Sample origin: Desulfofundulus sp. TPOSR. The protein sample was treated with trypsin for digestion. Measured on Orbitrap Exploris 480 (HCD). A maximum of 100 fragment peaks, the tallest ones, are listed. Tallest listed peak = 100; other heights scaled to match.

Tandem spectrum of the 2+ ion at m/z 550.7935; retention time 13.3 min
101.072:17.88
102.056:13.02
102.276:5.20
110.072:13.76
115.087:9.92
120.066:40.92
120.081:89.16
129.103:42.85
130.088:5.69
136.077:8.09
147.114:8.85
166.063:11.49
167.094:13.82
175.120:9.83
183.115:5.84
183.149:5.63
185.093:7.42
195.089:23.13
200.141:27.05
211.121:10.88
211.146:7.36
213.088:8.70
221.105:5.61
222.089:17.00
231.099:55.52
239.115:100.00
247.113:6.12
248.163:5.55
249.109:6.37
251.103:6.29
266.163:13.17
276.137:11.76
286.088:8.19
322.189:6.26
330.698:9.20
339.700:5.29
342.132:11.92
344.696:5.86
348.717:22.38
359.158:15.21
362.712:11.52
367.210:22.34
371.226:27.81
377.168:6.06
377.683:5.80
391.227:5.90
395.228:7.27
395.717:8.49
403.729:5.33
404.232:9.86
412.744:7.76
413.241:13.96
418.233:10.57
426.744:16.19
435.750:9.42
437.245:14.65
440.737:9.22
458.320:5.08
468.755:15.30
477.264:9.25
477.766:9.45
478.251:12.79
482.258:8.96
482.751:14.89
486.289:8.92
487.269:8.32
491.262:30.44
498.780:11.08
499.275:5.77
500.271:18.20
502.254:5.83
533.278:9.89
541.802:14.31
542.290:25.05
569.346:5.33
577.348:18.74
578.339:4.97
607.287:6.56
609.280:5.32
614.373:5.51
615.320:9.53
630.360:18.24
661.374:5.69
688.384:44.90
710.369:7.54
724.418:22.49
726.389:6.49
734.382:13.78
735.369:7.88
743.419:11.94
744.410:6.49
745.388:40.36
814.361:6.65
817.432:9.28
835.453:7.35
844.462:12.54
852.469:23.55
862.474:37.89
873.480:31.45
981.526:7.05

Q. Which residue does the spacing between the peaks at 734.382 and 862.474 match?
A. They sit 128.092 apart, and that matches lysine (K) (residue mass 128.095).

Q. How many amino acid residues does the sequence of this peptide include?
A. It has 9 residues.

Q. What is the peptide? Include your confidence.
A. THKPLFQET, very strong

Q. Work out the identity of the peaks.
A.
101.072	immonium Q
102.056	y1-H2O
110.072	immonium H
120.066	y1
120.081	immonium F
183.149	internal PL-CO
211.121	a2
211.146	internal PL
221.105	b2-H2O
231.099	y2-H2O
239.115	b2
249.109	y2
266.163	internal HK
276.137	internal FQ
359.158	y3-H2O
362.712	b6²⁺
367.210	b3
377.168	y3
418.233	b7-NH3²⁺
426.744	b7²⁺
482.258	b8-H2O²⁺
482.751	b8-NH3²⁺
491.262	b8²⁺
500.271	y8²⁺
542.290	precursor-NH3²⁺
577.348	b5
615.320	internal PLFQE
724.418	b6
734.382	y6
835.453	b7-NH3
844.462	y7-H2O
852.469	b7
862.474	y7
981.526	b8

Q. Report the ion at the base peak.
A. At m/z 239.115: b2, corresponding to the first 2 residues (TH), charge 1+.

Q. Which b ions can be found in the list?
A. b2, b3, b5, b6, b7 and b8.